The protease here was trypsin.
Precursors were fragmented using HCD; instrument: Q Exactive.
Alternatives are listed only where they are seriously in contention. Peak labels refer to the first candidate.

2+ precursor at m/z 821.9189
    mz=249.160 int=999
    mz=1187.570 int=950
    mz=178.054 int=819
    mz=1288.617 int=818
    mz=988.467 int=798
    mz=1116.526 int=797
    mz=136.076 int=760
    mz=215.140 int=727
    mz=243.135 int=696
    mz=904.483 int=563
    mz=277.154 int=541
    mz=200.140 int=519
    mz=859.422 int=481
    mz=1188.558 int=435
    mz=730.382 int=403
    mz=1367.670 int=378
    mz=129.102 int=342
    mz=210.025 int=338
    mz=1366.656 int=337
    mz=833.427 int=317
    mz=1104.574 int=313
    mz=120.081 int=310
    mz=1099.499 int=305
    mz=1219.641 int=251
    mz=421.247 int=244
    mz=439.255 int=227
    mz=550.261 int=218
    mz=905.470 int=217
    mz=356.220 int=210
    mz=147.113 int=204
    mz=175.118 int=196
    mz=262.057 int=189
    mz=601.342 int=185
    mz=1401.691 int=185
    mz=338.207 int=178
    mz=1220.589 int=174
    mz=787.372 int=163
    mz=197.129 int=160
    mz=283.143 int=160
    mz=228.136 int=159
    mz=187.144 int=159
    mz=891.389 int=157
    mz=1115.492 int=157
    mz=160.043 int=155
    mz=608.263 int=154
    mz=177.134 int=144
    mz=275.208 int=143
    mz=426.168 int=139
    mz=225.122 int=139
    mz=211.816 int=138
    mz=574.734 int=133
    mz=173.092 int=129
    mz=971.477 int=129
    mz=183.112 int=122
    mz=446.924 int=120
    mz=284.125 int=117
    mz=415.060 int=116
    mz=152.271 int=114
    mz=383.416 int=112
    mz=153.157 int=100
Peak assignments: 147.113 is y1 +K | 275.208 is y2 +K | 833.427 is y7 | 904.483 is y8 +A | 1104.574 is y10 +SL | 1219.641 is y11 +D | 277.154 is b2 +IY | 129.102 is y1-H2O | 608.263 is b5-H2O | 249.160 is a2 | 426.168 is internal YFD | 120.081 is imm(F) | 136.076 is imm(Y)
Candidate: IYFDSLATQDDVKK - confident
Formula: C74H115N17O25
Mass error: -1.1 ppm
Explained intensity: 27%
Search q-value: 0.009
Stretches of unproven order: I1-Y2, S5-L6, T8-V12